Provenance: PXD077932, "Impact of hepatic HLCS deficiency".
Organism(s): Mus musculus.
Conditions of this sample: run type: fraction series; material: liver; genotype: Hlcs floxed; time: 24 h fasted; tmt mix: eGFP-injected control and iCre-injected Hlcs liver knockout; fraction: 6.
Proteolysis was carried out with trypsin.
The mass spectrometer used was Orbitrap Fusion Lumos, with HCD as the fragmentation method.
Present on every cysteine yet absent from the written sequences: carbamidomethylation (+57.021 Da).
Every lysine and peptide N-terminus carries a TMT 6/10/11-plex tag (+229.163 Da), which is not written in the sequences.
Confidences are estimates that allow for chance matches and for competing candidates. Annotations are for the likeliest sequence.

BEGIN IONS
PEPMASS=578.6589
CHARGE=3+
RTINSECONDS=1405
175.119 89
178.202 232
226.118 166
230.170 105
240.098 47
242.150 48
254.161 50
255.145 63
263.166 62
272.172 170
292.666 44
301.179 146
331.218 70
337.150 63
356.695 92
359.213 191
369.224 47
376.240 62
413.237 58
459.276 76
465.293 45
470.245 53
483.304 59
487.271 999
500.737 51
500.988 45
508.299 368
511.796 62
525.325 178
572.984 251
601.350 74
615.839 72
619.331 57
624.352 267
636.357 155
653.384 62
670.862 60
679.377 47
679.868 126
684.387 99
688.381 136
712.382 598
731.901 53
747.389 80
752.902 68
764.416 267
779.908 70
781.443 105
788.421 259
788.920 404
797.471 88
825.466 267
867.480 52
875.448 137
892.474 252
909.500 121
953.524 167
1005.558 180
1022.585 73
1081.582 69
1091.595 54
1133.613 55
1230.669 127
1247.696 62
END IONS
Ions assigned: 175.119 -> y1 +R; 272.172 -> y2 +P; 525.325 -> y4 +PR; 263.166 -> y4++; 653.384 -> y5 +Q; 781.443 -> y6 +Q; 909.500 -> y7 +Q; 1022.585 -> y8 +L; 511.796 -> y8++; 1247.696 -> y10 +PQ; 624.352 -> y10++; 688.381 -> y11++ +Q; 359.213 -> b1 +E; 487.271 -> b2 +Q; 712.382 -> b4 +PQ; 825.466 -> b5 +L; 953.524 -> b6 +Q; 1081.582 -> b7 +Q; 731.901 -> b10++ +QPR; 254.161 -> y2-H2O; 255.145 -> y2-NH3; 508.299 -> y4-NH3; 636.357 -> y5-NH3; 764.416 -> y6-NH3; 892.474 -> y7-NH3; 1005.558 -> y8-NH3; 1133.613 -> y9-NH3; 1230.669 -> y10-NH3; 615.839 -> y10-NH3++; 679.868 -> y11-NH3++; 470.245 -> b2-NH3; 331.218 -> a1; 459.276 -> a2; 684.387 -> a4; 797.471 -> a5; 572.984 -> prec-NH3+++; 867.480 -> prec++; 226.118 -> int. QP; 242.150 -> int. QL; 230.170 -> intact tag
Possible identities: {"EQPQLQQQPRPR": "99%"}
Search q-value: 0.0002; Protein match: Hydroxysteroid dehydrogenase-like protein 2 (Hsdl2, Q2TPA8); Position in protein: 351-362; Order not fixed by the main ion series: P3-Q4, P9-R10